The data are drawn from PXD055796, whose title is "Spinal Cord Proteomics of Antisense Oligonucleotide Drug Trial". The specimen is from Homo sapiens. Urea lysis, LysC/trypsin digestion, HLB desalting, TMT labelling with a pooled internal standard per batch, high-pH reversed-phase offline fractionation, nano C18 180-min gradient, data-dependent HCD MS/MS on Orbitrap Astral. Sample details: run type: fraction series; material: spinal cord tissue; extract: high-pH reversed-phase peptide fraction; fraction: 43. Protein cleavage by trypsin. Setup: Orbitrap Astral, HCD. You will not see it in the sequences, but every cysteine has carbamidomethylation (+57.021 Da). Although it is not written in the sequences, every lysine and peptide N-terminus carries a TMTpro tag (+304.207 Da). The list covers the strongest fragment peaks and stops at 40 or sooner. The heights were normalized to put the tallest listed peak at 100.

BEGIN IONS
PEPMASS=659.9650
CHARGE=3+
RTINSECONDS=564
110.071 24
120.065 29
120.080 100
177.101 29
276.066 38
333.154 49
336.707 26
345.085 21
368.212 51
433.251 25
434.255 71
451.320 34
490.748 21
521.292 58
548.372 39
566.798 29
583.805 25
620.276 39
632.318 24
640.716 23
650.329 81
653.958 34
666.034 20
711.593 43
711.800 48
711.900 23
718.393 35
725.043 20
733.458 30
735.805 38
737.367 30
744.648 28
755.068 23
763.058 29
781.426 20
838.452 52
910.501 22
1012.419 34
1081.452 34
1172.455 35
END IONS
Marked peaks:
120.065,y1 +T
434.255,b1 +E
521.292,b2 +S
650.329,b3 +E
737.367,b4 +S
1012.419,b6 +CD
1172.455,b7 +C
632.318,b3-H2O
653.958,parent-H2O+++
333.154,int(QGF)
120.080,Imm-F
Rank 1: ESESCDCLQGFQLT (high)
PTMs: only the fixed ones; Chemical formula: C75[13C]7H129N19[15N]2O31S2; Theoretical neutral mass: 1976.8780 Da; Matched intensity: 38%; Bond coverage: 7 of 13; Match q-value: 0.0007; Cleavage: one end was not made by the enzyme; Residues the ladder does not order: C5-D6, L8-L13